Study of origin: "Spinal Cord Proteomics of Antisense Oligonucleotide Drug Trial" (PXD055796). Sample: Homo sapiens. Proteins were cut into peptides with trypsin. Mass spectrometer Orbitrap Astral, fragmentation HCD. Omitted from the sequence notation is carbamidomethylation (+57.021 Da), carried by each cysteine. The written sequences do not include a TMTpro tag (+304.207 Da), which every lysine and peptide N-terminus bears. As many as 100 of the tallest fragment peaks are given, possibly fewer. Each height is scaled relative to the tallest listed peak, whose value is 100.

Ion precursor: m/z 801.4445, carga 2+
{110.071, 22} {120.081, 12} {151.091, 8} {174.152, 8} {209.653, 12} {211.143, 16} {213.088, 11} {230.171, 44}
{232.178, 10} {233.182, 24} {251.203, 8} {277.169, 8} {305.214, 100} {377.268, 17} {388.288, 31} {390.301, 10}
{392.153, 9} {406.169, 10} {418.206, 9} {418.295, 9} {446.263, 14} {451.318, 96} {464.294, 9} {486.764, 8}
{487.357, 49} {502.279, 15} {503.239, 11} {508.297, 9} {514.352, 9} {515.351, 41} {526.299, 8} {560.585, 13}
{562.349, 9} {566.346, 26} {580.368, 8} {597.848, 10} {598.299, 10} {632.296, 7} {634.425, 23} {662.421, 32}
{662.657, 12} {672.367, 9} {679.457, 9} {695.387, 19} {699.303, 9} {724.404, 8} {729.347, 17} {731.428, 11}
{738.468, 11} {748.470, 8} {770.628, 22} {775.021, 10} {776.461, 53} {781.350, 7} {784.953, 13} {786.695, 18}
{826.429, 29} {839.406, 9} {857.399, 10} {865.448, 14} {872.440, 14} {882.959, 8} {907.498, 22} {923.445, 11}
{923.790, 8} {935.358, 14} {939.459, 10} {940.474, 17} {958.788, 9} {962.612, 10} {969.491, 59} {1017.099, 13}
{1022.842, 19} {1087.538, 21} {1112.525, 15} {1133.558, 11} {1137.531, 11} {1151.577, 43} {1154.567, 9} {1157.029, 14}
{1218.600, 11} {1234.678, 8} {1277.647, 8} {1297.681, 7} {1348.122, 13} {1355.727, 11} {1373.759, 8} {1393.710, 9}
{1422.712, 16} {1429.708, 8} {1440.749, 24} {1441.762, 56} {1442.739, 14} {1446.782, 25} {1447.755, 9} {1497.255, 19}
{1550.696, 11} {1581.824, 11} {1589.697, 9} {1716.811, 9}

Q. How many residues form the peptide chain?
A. 8 residues.

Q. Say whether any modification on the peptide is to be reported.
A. No reportable modification.

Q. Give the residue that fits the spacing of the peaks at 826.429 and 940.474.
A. The gap amounts to 114.045; the matching residue is asparagine (N) at residue mass 114.043.

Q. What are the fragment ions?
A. 451.318 = y1 +K, 566.346 = y2 +D, 695.387 = y3 +E, 826.429 = y4 +M, 940.474 = y5 +N, 1087.538 = y6 +F, 515.351 = b2 +PL, 662.421 = b3 +F, 776.461 = b4 +N, 907.498 = b5 +M, 1151.577 = b7 +ED, 923.445 = y5-NH3, 1133.558 = b7-H2O, 487.357 = a2, 634.425 = a3, 748.470 = a4, 120.081 = imm. F, 305.214 = whole tag

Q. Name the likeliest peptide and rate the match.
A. PLFNMEDK (0.99)

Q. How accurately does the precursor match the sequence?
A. Calculated m/z: 801.4463; error: -2.2 ppm.

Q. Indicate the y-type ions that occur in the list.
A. y1, y2, y3, y4, y5 and y6.